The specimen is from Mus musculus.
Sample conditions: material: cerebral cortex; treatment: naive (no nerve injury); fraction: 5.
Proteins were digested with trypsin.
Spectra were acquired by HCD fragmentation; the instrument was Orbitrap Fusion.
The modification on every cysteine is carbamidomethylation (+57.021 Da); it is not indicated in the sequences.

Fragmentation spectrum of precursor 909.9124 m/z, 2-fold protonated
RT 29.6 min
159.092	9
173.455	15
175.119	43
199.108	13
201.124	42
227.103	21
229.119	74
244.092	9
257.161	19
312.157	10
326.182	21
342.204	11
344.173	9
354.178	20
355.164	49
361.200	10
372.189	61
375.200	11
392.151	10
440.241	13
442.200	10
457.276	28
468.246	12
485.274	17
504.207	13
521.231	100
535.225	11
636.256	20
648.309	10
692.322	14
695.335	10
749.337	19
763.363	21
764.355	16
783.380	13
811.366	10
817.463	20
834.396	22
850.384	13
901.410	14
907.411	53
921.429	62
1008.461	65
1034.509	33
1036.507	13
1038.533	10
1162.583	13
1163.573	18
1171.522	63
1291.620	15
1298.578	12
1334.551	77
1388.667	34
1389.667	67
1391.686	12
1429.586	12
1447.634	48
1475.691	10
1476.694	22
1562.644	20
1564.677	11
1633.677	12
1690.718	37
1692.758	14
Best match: KGADIM(+31.99)YTGTLDCWR
Probability correct: 0.90
Alternative assignments: none close
Mods: dioxidation on M6; Formula: C77H119N21O26S2; Taxon: Mus musculus; Precursor neutral mass: 1817.810 Da
Ions assigned:
y3 521.231
y10 1334.551
DI internal 229.119
y8 1008.461
y9 1171.522
b4 372.189
y7 907.411
b4-NH3 355.164
y11 1447.634
y1 175.119
DI-CO internal 201.124
y14 1690.718
a5 457.276
y12 1562.644
y4 636.256
b4-H2O 354.178
b3 257.161
y5 749.337
b5 485.274
prec-NH3²⁺ 901.410
y6 850.384
y3-NH3 504.207
b12 1298.578
b5-NH3 468.246
y13 1633.677
b7 811.366
b6 648.309
y2 361.200
DIM(+31.99) internal 392.151
immonium W 159.092
GAD internal 244.092
y2-NH3 344.173